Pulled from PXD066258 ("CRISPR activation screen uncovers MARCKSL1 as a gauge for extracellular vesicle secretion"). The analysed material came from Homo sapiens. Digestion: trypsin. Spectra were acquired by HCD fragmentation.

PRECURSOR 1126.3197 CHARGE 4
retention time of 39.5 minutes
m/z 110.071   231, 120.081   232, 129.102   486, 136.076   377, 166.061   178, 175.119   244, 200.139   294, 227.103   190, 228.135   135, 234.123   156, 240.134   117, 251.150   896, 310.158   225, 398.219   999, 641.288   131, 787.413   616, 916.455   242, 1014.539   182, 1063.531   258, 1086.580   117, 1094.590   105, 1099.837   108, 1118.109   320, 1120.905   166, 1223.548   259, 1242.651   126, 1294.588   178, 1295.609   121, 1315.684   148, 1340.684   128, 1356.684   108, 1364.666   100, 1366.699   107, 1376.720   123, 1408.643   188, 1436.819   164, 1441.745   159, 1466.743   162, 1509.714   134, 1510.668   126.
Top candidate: IHFPLATYAPVISAEKAYHEQLTVAEITNAC(cam)FEPANQMVK
Chance of being right: 90%
Calculated monoisotopic mass: 4501.2450 Da; Share of listed intensity explained: 60%; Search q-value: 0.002; From protein: Tubulin alpha-1C chain (TUBA1C, Q9BQE3); Organism: Homo sapiens; Residues the ladder does not order: I1-H2, P4-A9, P10-T28, P34-K40
Interpreted peaks: 110.07 is imm(H), 120.08 is imm(F), 129.10 is y1-H2O, 136.08 is imm(Y), 200.14 is int(KA), 227.10 is int(EP), 251.15 is b2, 398.22 is b3, 787.41 is y7, 916.46 is y8, 1014.54 is b9, 1063.53 is y9, 1223.55 is y10, 1294.59 is y11, 1408.64 is y12